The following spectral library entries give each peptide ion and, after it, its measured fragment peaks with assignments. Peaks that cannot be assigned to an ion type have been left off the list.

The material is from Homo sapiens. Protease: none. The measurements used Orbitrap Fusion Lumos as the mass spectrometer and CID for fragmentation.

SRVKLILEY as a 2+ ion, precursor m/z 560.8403
182.082 7 y1+
199.181 8 int LI-CO
215.139 10 int LE-CO
227.176 6 int LI
243.134 24 int LE
244.141 7 b2+
293.114 55 y2-H2O+
405.782 9 b7++
424.208 9 y3+
461.299 20 b8-H2O++
470.304 51 b8++
566.380 9 b5-H2O+
584.391 19 b5+
669.479 8 a6+
697.474 89 b6+
810.558 100 b7+
939.604 10 b8+
Reliability: 0.99

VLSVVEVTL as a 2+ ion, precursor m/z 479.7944
201.124 13 int LS
233.150 38 y2+
332.219 68 y3+
381.250 11 b4-H2O+
399.261 8 b4+
461.262 87 y4+
498.330 66 b5+
560.330 17 y5+
609.362 13 b6-H2O+
627.373 100 b6+
708.429 12 b7-H2O+
726.442 51 b7+
728.422 9 y7-H2O+
809.480 19 b8-H2O+
827.491 34 b8+
Reliability: 0.99

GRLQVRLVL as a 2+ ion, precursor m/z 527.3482
197.104 30 b2-NH3+
355.725 100 b6++
403.754 56 b7-NH3++
412.268 26 b7++
461.802 85 b8++
693.416 39 b6-NH3+
727.485 37 y6+
806.502 79 b7-NH3+
840.568 82 y7+
905.573 38 b8-NH3+
Reliability: 0.99

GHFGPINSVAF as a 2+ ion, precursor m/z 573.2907
166.087 9 y1+
237.124 40 y2+
423.224 5 y4+
446.228 9 b9-H2O++
446.725 10 b9-NH3++
455.234 14 b9++
481.747 28 b10-H2O++
482.240 56 b10-NH3++
490.752 69 b10++
609.315 11 b6+
723.357 11 b7+
810.394 5 b8+
891.447 9 b9-H2O+
909.460 100 b9+
980.498 54 b10+
Reliability: 0.99

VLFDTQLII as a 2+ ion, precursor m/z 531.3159
213.161 3 b2+
227.176 4 y2-H2O+
245.187 7 y2+
358.272 6 y3+
475.257 3 b4+
486.332 5 y4+
576.304 5 b5+
587.379 3 y5+
702.408 3 y6+
704.364 15 b6+
799.441 2 b7-H2O+
817.449 38 b7+
849.477 3 y7+
912.520 6 b8-H2O+
930.533 100 b8+
Reliability: 0.99

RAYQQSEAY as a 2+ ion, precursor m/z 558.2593
182.082 23 y1+
253.118 27 y2+
391.209 5 b3+
423.199 5 b7-H2O++
458.718 19 b8-H2O++
459.212 22 b8-NH3++
467.723 58 b8++
469.194 7 y4+
519.269 10 b4+
597.253 4 y5+
647.326 17 b5+
734.359 8 b6+
863.402 73 b7+
934.441 100 b8+
Reliability: 0.99